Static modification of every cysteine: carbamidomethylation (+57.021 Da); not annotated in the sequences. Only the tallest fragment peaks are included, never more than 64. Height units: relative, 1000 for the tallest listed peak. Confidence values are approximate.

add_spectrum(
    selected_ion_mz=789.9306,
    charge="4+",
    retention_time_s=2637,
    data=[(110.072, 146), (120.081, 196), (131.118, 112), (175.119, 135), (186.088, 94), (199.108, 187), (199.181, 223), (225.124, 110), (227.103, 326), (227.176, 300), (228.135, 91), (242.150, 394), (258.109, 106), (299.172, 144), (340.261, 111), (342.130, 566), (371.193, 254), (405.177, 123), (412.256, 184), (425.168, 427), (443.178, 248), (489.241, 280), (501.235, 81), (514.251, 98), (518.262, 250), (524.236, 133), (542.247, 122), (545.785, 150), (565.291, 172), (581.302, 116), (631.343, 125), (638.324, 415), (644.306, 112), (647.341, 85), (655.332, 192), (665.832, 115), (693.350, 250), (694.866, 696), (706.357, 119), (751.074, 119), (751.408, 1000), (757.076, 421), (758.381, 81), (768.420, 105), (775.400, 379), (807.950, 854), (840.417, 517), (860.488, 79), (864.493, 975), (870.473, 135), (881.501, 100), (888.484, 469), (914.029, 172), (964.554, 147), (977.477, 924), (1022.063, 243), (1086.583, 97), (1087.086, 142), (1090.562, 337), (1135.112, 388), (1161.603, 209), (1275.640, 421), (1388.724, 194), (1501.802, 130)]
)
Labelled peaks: 751.408 is y12^2 | 864.493 is y14^2 | 977.477 is y7 | 807.950 is y13^2 | 694.866 is y11^2 | 342.130 is internal PED | 840.417 is y6 | 888.484 is b8 | 757.076 is y19^3 | 1275.640 is y10 | 638.324 is y10^2 | 242.150 is b2 | 1135.112 is y19^2 | 775.400 is b7 | 1090.562 is y8 | 227.103 is internal PE | 227.176 is internal LL | 489.241 is y7^2 | 371.193 is b3 | 518.262 is b4 | 693.350 is y5 | 443.178 is internal PEDT | 1022.063 is y17^2 | 199.181 is internal LL-CO | 1161.603 is y9 | 120.081 is imm. F | 1388.724 is y11 | 655.332 is internal PEDTVL | 199.108 is internal PE-CO | 412.256 is internal LLNA | 565.291 is y4 | 914.029 is y15^2 | 545.785 is y8^2 | 964.554 is y16^2 | 110.072 is imm. H | 299.172 is internal LNA | 1087.086 is y18^2 13C | 175.119 is y1 | 870.473 is b8-H2O | 1501.802 is y12 | 631.343 is b5 | 405.177 is internal QEF | 542.247 is internal PEDTV | 581.302 is y9^2 | 340.261 is internal LLL | 225.124 is b2-NH3 | 258.109 is internal QE | 1086.583 is y18^2 | 186.088 is internal NA | 228.135 is internal LN | 501.235 is b4-NH3 | 860.488 is a8
Call: IQEFLSGLPEDTVLLLLNAIHFQGFWR
Match confidence: very high, 99%
PTMs: none | Chemical formula: C150H226N36O39 | Share of listed intensity explained: 90% | Taxon: Homo sapiens | Observed mass: 3155.693 Da

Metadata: Sample source (organism): Homo sapiens. Experimental condition: material: blood plasma; clinical group: obesity; extract: undepleted plasma digest. Enzyme used for proteolysis: trypsin. Fragment ions were generated by HCD.